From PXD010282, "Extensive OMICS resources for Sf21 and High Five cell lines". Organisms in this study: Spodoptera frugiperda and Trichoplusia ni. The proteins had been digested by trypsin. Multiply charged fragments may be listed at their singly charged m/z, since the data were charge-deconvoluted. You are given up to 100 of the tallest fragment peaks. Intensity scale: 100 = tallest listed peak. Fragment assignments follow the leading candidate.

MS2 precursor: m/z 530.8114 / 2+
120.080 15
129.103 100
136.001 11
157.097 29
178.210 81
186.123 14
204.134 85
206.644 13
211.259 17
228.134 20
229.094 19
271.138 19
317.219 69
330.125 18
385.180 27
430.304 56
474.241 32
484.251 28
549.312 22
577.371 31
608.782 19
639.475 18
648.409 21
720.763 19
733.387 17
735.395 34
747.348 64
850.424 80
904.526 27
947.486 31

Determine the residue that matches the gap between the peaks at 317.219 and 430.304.
gap=113.085; residue=leucine or isoleucine (L/I); residue mass=113.084

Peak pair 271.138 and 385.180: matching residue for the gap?
Delta = 114.042; match: asparagine (N) (residue mass 114.043).

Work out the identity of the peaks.
immonium F: 120.080
a1: 129.103
b1: 157.097
y2-H2O: 186.123
y2: 204.134
int NN: 229.094
b2: 271.138
y3: 317.219
b3: 385.180
y4: 430.304
b4: 484.251
y5: 577.371
y8: 904.526

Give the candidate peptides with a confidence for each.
{"[Carbamyl]-LNNVFIIGK": "90%"}

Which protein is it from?
Small ribosomal subunit protein eS4 (RpS4, Q95V34, Spodoptera frugiperda), residues 222 to 230; it is shared, with other genes numbering 2.

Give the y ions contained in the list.
y2, y3, y4, y5 and y8.

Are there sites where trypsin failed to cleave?
No missed cleavages.

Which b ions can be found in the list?
b1, b2, b3 and b4.